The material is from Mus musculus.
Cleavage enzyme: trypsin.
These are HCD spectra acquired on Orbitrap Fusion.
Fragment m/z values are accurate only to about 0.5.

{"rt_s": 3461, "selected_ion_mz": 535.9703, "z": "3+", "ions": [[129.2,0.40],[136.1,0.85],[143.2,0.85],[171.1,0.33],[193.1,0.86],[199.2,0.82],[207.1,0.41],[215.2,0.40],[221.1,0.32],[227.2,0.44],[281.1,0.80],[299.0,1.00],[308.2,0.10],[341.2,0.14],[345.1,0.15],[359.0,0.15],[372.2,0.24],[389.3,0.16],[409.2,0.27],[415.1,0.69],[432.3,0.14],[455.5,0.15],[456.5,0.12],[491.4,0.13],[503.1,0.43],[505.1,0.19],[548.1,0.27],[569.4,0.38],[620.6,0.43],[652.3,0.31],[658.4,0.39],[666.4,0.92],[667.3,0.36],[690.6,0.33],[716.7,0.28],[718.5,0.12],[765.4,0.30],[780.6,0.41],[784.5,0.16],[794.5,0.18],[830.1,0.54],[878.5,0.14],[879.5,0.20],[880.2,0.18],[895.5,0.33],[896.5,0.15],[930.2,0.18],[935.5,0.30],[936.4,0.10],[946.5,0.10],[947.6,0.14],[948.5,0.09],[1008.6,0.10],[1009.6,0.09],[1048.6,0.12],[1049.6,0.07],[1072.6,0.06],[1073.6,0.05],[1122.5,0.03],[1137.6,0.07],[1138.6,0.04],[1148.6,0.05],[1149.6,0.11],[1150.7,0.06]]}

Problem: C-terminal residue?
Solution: Arginine, symbol R.

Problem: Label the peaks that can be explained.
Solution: 345.1 (y3 +LGR), 666.4 (y6 +PSH), 794.5 (y7 +Q), 895.5 (y8 +T), 1008.6 (y9 +L), 505.1 (y9 2+), 1137.6 (y10 +E), 690.6 (y12 2+ +LE), 227.2 (b2 +LI), 716.7 (b13 2+), 878.5 (y8-NH3), 199.2 (a2), 569.4 (y5 or y10 2+), 667.3 (y6 M+1), 896.5 (y8 M+1), 1009.6 (y9 M+1), 1138.6 (y10 M+1)

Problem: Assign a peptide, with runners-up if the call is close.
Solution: LILEELTQPSHLGR (98%)

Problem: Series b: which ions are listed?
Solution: b2 and b13.

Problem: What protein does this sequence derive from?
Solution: Coiled-coil domain-containing protein 18 (Ccdc18, Q640L5), residues 66 to 79.

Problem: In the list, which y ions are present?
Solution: y3, y6, y7, y8, y9, y10 and y12.

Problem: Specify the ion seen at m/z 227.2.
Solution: m/z 227.2 is assigned as b2, that is, the first 2 residues (LI), charge 1+.